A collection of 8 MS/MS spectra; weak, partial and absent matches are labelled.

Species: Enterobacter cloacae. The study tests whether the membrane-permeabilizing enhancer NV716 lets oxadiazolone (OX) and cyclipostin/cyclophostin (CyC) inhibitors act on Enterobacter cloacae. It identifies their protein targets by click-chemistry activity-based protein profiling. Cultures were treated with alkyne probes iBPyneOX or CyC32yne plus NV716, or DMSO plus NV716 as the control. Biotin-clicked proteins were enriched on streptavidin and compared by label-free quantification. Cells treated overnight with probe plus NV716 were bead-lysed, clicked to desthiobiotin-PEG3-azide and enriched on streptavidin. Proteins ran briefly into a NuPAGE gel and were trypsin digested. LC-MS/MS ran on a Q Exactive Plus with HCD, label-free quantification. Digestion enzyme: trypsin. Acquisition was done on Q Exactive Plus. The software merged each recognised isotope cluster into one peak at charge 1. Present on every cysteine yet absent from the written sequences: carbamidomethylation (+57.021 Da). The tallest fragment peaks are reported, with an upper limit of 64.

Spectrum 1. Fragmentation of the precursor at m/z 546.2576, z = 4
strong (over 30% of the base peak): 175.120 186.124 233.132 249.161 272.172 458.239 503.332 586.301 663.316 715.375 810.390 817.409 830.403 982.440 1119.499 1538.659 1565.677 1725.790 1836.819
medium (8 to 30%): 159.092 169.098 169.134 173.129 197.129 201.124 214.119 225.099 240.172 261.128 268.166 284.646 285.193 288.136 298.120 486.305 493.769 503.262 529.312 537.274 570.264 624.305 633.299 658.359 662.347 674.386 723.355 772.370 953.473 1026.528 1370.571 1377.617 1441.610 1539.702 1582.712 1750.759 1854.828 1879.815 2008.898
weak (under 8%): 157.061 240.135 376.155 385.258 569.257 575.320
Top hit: no peptide assigned

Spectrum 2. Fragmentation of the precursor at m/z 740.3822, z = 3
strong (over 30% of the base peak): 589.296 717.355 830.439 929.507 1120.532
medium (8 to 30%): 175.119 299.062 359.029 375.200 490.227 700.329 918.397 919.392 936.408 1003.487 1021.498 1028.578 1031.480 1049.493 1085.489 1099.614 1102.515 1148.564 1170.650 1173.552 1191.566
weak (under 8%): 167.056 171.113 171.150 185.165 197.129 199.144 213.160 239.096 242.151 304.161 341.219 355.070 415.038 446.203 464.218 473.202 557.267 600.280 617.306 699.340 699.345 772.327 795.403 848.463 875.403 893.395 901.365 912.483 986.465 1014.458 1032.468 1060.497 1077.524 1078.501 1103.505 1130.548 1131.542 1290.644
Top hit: none found

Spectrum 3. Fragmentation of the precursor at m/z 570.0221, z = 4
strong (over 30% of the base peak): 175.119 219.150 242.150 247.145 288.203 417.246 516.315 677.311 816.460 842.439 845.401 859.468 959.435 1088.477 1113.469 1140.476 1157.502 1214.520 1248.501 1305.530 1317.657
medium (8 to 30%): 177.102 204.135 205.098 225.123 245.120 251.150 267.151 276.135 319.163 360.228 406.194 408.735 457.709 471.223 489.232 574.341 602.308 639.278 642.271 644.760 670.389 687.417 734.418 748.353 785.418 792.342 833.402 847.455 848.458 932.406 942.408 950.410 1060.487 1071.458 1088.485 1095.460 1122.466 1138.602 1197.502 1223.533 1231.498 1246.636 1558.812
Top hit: none found

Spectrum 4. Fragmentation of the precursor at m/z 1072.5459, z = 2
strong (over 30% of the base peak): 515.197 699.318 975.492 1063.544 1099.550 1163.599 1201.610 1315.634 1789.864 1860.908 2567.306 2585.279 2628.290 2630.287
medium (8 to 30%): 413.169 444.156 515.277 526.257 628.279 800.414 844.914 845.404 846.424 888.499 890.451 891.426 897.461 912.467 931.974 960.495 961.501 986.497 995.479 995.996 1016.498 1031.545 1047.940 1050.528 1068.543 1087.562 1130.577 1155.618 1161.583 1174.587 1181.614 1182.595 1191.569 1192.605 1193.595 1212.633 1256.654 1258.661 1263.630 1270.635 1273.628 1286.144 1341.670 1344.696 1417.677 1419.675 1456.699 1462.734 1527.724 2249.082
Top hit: unidentified

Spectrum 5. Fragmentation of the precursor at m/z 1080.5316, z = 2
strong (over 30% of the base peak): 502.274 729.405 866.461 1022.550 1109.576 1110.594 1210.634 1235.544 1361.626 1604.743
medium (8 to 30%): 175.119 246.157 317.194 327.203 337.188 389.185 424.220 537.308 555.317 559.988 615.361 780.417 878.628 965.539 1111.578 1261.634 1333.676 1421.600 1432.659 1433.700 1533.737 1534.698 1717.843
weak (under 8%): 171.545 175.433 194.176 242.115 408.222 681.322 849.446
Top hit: unknown

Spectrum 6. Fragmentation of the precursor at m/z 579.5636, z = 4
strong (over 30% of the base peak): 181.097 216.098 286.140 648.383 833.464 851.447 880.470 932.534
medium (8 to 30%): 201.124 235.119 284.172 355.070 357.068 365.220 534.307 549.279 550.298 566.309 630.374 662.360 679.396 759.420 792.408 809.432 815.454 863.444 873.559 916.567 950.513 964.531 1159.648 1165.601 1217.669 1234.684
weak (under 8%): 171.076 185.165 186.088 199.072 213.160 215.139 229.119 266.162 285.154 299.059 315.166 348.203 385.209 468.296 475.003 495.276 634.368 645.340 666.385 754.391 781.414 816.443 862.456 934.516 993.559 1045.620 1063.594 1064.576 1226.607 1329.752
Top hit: no confident match

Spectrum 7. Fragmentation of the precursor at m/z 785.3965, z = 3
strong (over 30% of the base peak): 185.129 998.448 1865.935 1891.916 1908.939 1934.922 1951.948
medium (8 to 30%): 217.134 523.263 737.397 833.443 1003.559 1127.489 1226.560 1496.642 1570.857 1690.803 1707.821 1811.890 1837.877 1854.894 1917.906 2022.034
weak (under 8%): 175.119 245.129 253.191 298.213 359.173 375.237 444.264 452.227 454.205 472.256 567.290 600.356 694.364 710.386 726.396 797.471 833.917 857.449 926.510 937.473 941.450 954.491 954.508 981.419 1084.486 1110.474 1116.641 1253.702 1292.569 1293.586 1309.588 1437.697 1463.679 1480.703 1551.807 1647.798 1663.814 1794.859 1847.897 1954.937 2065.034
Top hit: unidentified

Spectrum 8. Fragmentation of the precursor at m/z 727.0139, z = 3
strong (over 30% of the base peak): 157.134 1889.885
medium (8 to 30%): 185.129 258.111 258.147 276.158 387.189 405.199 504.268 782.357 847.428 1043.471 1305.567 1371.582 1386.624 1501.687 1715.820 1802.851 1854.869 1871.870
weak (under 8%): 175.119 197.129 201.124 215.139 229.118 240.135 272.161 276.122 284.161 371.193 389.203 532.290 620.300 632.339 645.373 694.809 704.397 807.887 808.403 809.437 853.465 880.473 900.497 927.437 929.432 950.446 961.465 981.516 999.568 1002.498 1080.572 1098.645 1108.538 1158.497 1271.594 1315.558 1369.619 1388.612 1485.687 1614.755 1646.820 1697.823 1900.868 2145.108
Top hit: unknown